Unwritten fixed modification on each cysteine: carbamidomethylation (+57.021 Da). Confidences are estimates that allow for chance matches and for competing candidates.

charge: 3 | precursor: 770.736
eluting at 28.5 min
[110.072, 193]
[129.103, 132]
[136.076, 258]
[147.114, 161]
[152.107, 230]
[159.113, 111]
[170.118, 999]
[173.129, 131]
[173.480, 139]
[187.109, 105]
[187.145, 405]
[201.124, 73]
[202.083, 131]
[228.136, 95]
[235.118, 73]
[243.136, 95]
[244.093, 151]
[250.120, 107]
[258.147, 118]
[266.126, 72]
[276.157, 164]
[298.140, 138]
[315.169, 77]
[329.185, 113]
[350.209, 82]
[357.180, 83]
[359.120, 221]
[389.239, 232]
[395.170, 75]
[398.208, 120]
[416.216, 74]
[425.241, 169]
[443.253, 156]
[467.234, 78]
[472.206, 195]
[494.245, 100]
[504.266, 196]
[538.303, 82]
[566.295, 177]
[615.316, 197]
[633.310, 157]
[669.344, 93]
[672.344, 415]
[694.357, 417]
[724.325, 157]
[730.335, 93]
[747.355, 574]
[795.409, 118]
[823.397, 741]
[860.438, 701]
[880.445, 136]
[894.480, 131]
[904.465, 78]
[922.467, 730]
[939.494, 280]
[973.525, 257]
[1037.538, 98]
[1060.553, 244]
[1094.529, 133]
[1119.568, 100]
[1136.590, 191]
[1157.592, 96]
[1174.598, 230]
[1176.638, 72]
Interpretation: VSELHQEVK[hydroxyisobutyryl]NSLLNEDLEK
Estimated probability: 90%
Lower-ranked matches: none in contention
Mods: hydroxyisobutyrylation on K9 | Elemental formula: C99H164N26O37 | Calculated monoisotopic mass: 2309.1751 Da | Matched intensity: 66% | Taxon: Mus musculus | Observed mass: 2309.186 Da
Ions assigned:
[110.072, 193] H immonium
[129.103, 132] y1-H2O
[136.076, 258] unknown
[147.114, 161] y1
[152.107, 230] unknown
[159.113, 111] a2
[170.118, 999] unknown
[173.129, 131] int(SL-CO)
[173.480, 139] unknown
[187.109, 105] b2
[187.145, 405] unknown
[201.124, 73] int(SL)
[202.083, 131] int(NS)
[228.136, 95] int(LN)
[235.118, 73] unknown
[243.136, 95] int(EL)
[244.093, 151] int(NE)
[250.120, 107] unknown
[258.147, 118] y2-H2O
[266.126, 72] int(HQ)
[276.157, 164] y2
[298.140, 138] b3-H2O
[315.169, 77] int(NSL)
[329.185, 113] int(K[hydroxyisobutyryl]N)
[350.209, 82] unknown
[357.180, 83] int(QEV)
[359.120, 221] int(NED)
[389.239, 232] y3
[395.170, 75] int(HQE)
[398.208, 120] int(K[hydroxyisobutyryl]NS-H2O)
[416.216, 74] int(K[hydroxyisobutyryl]NS)
[425.241, 169] int(EVK[hydroxyisobutyryl]-H2O)
[443.253, 156] int(EVK[hydroxyisobutyryl])
[467.234, 78] unknown
[472.206, 195] int(LNED)
[494.245, 100] unknown
[504.266, 196] y4
[538.303, 82] a5
[566.295, 177] b5
[615.316, 197] unknown
[633.310, 157] y5
[669.344, 93] b11^2+
[672.344, 415] unknown
[694.357, 417] b6
[724.325, 157] unknown
[730.335, 93] y6-NH3
[747.355, 574] y6
[795.409, 118] unknown
[823.397, 741] b7
[860.438, 701] y7
[880.445, 136] unknown
[894.480, 131] unknown
[904.465, 78] b8-H2O
[922.467, 730] b8
[939.494, 280] unknown
[973.525, 257] y8
[1037.538, 98] unknown
[1060.553, 244] y9
[1094.529, 133] unknown
[1119.568, 100] b9-NH3
[1136.590, 191] b9
[1157.592, 96] unknown
[1174.598, 230] y10
[1176.638, 72] unknown

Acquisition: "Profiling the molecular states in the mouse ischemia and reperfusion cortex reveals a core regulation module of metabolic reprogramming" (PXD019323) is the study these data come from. Material from Mus musculus was analysed. Digestion: trypsin. Peptides were fragmented with HCD and the spectra were recorded on Q Exactive Plus.